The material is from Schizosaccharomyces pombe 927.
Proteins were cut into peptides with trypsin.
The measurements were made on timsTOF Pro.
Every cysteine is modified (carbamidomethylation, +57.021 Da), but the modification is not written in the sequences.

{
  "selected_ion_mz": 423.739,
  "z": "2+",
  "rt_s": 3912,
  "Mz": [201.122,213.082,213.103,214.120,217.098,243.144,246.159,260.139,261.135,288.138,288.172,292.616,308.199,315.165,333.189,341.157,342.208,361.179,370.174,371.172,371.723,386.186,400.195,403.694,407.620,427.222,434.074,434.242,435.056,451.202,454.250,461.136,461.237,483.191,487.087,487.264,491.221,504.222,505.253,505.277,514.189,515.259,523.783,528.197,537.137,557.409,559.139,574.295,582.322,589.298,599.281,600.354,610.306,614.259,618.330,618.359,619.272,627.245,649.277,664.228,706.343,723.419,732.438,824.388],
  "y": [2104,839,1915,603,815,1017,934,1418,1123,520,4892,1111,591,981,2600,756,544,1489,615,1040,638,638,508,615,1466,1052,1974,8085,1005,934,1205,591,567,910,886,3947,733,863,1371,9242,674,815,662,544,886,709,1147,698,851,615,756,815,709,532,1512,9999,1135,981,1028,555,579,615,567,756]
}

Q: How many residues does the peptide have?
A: Its length is 7 residues.

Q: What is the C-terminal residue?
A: Lysine, K.

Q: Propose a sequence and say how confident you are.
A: DILATWK, 0.95

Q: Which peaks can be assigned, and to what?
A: {"a2": 201.12, "y2": 333.19, "b3": 342.21, "y3": 434.24, "y4-H2O": 487.26, "y4": 505.28, "y5-H2O": 600.35, "y5": 618.36}